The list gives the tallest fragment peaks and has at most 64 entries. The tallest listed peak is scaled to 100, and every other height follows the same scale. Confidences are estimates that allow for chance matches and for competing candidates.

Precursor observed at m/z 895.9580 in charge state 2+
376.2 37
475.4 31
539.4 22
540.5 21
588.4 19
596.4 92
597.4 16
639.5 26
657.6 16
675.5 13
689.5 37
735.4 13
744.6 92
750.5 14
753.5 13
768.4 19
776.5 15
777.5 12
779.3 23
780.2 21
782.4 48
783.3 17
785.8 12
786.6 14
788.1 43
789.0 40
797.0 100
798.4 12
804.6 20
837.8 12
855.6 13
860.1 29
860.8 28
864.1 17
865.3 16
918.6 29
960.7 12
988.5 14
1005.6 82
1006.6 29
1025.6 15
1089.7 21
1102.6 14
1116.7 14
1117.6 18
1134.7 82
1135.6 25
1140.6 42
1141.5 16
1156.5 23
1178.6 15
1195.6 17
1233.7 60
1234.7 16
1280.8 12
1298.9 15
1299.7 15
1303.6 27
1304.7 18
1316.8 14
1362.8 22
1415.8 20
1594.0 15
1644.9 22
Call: TITLEVESNDTIDNVK, almost certain
Modified residues: none | Formula: C75H127N19O31 | Error: +3.9 ppm | Backbone bonds with an ion: 10 of 15 | Protein: Ubiquitin-ribosomal protein eL40 fusion protein (A0A7L5NVQ0) | Location: 12-27 | Residues the ladder does not order: T1-L4, D13-V15
Interpreted peaks:
1005.6	y9
1134.7	y10
1233.7	y11
689.5	y6
475.4	y4
1006.6	y9 13C
918.6	y8
639.5	b6-H2O
1135.6	y10 13C
1362.8	y12
1644.9	b15
804.6	y7
768.4	b7-H2O
588.4	y5
1117.6	y10-NH3
1234.7	y11 13C
657.6	b6
1299.7	b12-NH3
1102.6	b10
786.6	b7
1316.8	b12
988.5	y9-NH3
855.6	b8-H2O

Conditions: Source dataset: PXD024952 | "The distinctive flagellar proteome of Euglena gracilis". organism=Euglena gracilis. The sample: strain: Z1; medium: Hutner's medium; material: flagellar fraction. The digestion used trypsin. Recorded with CID fragmentation (instrument: LTQ Orbitrap Velos). The fragment scans are low resolution (about ±0.5 m/z).